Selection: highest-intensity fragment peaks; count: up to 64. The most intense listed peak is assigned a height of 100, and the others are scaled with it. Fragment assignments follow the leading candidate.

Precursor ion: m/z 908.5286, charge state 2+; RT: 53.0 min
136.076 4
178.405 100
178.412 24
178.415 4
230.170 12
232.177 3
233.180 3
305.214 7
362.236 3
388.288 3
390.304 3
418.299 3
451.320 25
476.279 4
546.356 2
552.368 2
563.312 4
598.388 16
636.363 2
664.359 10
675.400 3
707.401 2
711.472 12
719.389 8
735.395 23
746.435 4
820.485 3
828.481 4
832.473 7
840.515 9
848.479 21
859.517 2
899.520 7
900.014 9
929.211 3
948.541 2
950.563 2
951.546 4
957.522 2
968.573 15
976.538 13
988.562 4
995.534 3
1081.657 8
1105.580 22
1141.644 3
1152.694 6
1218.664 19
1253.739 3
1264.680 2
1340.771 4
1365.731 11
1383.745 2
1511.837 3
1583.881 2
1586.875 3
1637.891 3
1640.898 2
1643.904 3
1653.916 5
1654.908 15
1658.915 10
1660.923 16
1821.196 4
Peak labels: cleaved tag (305.214); b_1 (362.236); y_1 (451.320); b_2 (476.279); b_3 (563.312); y_2 (598.388); a_4 (636.363); b_4 (664.359); a_5 (707.401); y_3 (711.472); b_5 (735.395); a_6 (820.485); y_4 (840.515); b_6 (848.479); precursor-H2O²⁺ (899.520); precursor-NH3²⁺ (900.014); a_7 (948.541); y_5-H2O (950.563); y_5-NH3 (951.546); y_5 (968.573); b_7 (976.538); y_6 (1081.657); b_8 (1105.580); y_7 (1152.694); b_9 (1218.664); y_8 (1253.739); y_9 (1340.771); b_10 (1365.731)
Top candidate: [TMTpro]-GNSTAIQELFK[TMTpro], firm
Formula: C69[13C]14H136N16[15N]4O24 | Calculated monoisotopic mass: 1815.0387 Da | Intensity explained: 49% | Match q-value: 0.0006 | Precursor neutral mass: 1815.043 Da | Peptide ends: one end was not made by the enzyme | Order taken from the database: none

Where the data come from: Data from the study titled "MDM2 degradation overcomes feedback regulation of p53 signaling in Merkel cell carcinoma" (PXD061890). The sample material stems from Homo sapiens. The enzyme used for digestion was trypsin. MS/MS on Orbitrap Fusion Lumos, fragmentation by HCD.